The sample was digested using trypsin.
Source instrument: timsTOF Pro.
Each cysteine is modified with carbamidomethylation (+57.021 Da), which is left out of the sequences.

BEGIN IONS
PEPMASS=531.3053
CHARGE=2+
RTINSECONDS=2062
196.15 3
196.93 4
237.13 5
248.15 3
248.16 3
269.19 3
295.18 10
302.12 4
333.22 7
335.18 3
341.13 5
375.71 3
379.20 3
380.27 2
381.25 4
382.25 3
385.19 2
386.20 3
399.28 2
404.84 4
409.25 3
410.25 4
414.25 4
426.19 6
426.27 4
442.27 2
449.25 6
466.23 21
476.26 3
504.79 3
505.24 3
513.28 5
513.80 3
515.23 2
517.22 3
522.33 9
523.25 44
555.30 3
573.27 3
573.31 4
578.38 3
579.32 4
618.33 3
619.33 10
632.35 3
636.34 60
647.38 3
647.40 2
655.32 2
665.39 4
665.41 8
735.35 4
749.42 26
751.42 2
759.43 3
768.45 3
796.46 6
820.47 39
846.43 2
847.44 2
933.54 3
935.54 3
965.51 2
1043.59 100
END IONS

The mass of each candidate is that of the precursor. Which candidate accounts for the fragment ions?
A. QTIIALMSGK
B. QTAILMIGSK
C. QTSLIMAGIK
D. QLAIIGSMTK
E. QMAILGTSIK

Final answer: D, QLAIIGSMTK. Matched b and y fragment ions: 1 for A, 1 for B, 1 for C, 9 for D and 1 for E.

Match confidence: 99%
Peaks accounted for: 248.16 y2; 295.18 b3-H2O; 379.20 y3; 409.25 b4-NH3; 426.27 b4; 466.23 y4; 505.24 y5-H2O; 522.33 b5-NH3; 523.25 y5; 618.33 y6-H2O; 636.34 y6; 665.39 b7-H2O; 749.42 y7; 820.47 y8; 933.54 y9